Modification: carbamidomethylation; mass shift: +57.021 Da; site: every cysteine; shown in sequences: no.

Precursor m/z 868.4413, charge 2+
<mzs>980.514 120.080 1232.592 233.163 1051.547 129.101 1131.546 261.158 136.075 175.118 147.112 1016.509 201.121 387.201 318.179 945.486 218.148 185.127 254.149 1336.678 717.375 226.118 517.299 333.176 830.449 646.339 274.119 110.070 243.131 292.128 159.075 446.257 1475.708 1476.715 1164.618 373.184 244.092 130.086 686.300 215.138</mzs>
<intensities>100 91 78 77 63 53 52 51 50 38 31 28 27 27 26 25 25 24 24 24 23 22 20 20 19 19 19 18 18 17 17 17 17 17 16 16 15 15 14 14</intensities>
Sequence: LFGSVTN(deam)ADIAEAIDAK
Match probability: 0.99
Close rivals: n/a
Molecular formula: C76H122N18O28 | Monoisotopic mass: 1734.8676 Da | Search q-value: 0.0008 | Neutral mass: 1734.868 Da
Annotated peaks:
- imm. F, 120.080
- y(12), 1232.592
- a(2), 233.163
- y(1)-H2O, 129.101
- y(11), 1131.546
- b(2), 261.158
- y(1), 147.112
- y(10), 1016.509
- y(2)-NH3, 201.121
- b(4)-H2O, 387.201
- b(3), 318.179
- y(9), 945.486
- y(2), 218.148
- int IA, 185.127
- y(7), 717.375
- y(5), 517.299
- y(3), 333.176
- y(8), 830.449
- y(6), 646.339
- int FGS-H2O, 274.119
- int FGS, 292.128
- y(4), 446.257
- y(15), 1475.708
- y(15) iso1, 1476.715
- y(1)-NH3, 130.086

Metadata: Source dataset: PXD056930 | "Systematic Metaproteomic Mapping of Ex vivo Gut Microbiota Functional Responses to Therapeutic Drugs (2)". The sample: organism: human gut metagenome; material: feces (ex vivo cultured gut microbiota). The proteins underwent trypsin digestion. Mass spectrometer: Orbitrap Exploris 480. Fragmentation method: HCD.